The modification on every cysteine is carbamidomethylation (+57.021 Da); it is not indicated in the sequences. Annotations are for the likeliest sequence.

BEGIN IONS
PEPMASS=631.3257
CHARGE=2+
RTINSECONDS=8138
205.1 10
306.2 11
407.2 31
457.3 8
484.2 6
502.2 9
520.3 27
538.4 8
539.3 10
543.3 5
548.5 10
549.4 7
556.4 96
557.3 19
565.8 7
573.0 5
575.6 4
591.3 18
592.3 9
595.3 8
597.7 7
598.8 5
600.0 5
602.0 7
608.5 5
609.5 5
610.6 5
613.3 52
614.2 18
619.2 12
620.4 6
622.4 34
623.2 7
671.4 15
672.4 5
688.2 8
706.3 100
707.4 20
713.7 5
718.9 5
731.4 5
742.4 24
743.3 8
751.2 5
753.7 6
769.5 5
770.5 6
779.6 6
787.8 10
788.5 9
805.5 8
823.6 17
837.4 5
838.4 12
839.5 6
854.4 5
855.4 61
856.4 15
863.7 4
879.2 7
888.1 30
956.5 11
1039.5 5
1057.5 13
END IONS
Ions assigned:
y_1: 205.1
y_2: 306.2
y_3: 407.2
y_4: 520.3
y_5: 591.3
y_6: 706.3
y_7: 805.5
b_4: 457.3
b_5: 556.4
b_6: 671.4
b_7: 742.4
b_8: 855.4
b_9: 956.5
b_10: 1057.5
y_4-H2O: 502.2
b_5-H2O: 538.4
b_5-NH3: 539.3
b_8-H2O: 837.4
b_8-NH3: 838.4
b_10-H2O: 1039.5
parent-H2O^2: 622.4
b_5+i: 557.3
b_6+i: 672.4
y_6+i: 707.4
b_7+i: 743.3
b_8-NH3+i: 839.5
b_8+i: 856.4
Rank 1: TNQLVDALTTW
ID confidence: 0.99
Calculated monoisotopic mass: 1260.6350 Da; Precursor error: +1.4 ppm; Bonds covered: 7 of 10; From protein: Inter-alpha-trypsin inhibitor heavy chain H4 (ITIH4, Q14624); Protein positions: 195-205; Protein's organism: Homo sapiens; Neutral mass: 1260.637 Da; Cleavage: one end was not made by the enzyme; Residues whose order the peaks leave open: T1-L4

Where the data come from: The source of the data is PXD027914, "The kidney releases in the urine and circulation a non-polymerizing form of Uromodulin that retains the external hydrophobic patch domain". The sample originates from Homo sapiens. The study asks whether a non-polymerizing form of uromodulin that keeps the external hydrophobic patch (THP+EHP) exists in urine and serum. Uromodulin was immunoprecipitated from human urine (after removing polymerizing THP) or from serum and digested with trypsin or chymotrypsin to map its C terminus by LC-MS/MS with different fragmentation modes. For digestion, chymotrypsin was used. Ion dissociation was performed by CID. MS2 resolution: low (0.5 m/z tolerance).